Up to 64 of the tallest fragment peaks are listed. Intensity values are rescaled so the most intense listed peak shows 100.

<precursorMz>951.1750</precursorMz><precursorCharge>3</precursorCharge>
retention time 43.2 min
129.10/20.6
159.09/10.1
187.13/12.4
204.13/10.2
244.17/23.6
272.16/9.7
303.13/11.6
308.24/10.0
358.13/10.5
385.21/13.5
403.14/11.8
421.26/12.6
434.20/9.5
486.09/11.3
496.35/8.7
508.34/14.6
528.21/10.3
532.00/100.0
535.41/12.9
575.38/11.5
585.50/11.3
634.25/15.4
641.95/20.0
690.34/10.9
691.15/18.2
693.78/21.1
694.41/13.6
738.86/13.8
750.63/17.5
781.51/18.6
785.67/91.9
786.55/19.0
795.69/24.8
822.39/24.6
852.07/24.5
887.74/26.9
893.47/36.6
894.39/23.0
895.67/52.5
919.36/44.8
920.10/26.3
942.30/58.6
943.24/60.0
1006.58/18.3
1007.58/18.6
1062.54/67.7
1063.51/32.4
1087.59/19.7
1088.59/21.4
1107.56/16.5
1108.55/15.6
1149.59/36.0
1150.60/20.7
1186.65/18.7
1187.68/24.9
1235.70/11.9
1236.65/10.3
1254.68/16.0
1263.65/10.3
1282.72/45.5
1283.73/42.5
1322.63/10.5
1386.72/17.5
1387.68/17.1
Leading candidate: AKQDLRAEEQLPPLLSPPSPSTPHSR
ID confidence: fairly high, 90%
Mods: none
Mass error: +1.5 ppm
Intensity explained: 46%
Backbone bonds with an ion: 9 of 25
Observed mass: 2850.503 Da
Annotated peaks: 496.35 is y4, 781.51 is y7, 1062.54 is y10, 532.00 is y10^2+, 1149.59 is y11, 575.38 is y11^2+, 785.67 is y15^2+, 585.50 is b10^2+, 1282.72 is b11, 738.86 is b13^2+, 795.69 is b14^2+, 852.07 is b15^2+, 895.67 is b16^2+, 893.47 is b25^3+, 244.17 is y2-H2O, 694.41 is b6-H2O, 690.34 is b12^2+ or y19^3+, 1063.51 is y10 M+1, 1150.60 is y11 M+1, 1283.73 is b11 M+1

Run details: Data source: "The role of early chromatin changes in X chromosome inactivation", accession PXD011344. The biological source of the sample is Mus musculus. Sample conditions: strain: TX1072 female embryonic stem cell line or derived clone; material: embryonic stem cell nuclear extract; extract: anti-FLAG immunoprecipitation, on-bead digest. The sample was digested using trypsin. Tandem mass spectra were obtained on Orbitrap Fusion by means of HCD fragmentation. Low-resolution MS/MS; allow 0.5 m/z on fragment masses.